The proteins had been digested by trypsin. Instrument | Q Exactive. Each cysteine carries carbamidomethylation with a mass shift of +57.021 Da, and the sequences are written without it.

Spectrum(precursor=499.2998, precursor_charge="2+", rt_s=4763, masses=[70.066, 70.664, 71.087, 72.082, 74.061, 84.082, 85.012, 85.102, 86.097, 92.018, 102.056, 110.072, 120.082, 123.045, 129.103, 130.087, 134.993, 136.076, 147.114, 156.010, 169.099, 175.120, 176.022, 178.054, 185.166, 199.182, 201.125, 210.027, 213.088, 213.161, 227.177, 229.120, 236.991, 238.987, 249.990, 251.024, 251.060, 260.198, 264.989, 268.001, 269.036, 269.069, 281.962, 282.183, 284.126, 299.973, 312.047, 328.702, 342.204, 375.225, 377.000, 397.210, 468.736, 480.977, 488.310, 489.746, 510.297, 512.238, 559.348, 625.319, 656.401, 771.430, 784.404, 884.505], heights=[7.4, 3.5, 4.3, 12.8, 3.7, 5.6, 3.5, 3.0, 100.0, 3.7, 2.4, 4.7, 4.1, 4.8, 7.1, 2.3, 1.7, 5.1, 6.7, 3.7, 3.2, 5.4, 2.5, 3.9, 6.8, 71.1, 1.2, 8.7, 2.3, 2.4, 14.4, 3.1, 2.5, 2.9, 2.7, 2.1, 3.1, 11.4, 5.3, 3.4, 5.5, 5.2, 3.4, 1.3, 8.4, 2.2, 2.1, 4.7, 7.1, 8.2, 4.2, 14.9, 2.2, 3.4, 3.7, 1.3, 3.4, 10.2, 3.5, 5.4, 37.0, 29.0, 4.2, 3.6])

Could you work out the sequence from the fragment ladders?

The precursor at m/z 499.2998 with charge 2+ has a neutral mass of 996.585 Da.

Take water plus a proton (19.018) as the start and read the y series from the C-terminus:
y1 147.114: +128.096 = K
y2 260.198: +113.084 = L/I
y3 375.225: +115.027 = D
y4 488.310: +113.085 = L/I
y5 559.348: +71.038 = A
y6 656.401: +97.053 = P
y7 771.430: +115.029 = D
Step from the final y ion to the whole peptide (MH+): 226.16 = maybe L/I + L/I

Reading from the N-terminal end, the b series starts at a proton (1.007):
b2 227.177: +226.170 = maybe L/I + L/I
b3 342.204: +115.027 = D
b5 510.297: +168.093 = a gap that may be A + P (this step gives no order)

These singly charged ions give only part of the sequence: <226.170>DPALDLK. L stands for leucine or isoleucine, which have the same mass.

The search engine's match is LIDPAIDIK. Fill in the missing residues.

226.170: LI, 226.168 by calculation
Total: 996.586 Da calculated, 996.585 Da from the precursor.

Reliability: firm, 99%
Assigned peaks: y1 at 147.114, y2 at 260.198, y3 at 375.225, y4 at 488.310, y5 at 559.348, y6 at 656.401, y6++ at 328.702, y7 at 771.430, b2 at 227.177, b3 at 342.204, b5 at 510.297, y1-H2O at 129.103, y1-NH3 at 130.087, a2 at 199.182, int PA at 169.099, int ID-CO at 201.125, int DP at 213.088, int ID at 229.120, int PAI at 282.183, int DPA at 284.126, int IDPA at 397.210, Imm-P at 70.066, Imm-K-NH3 at 84.082, Imm-L/I at 86.097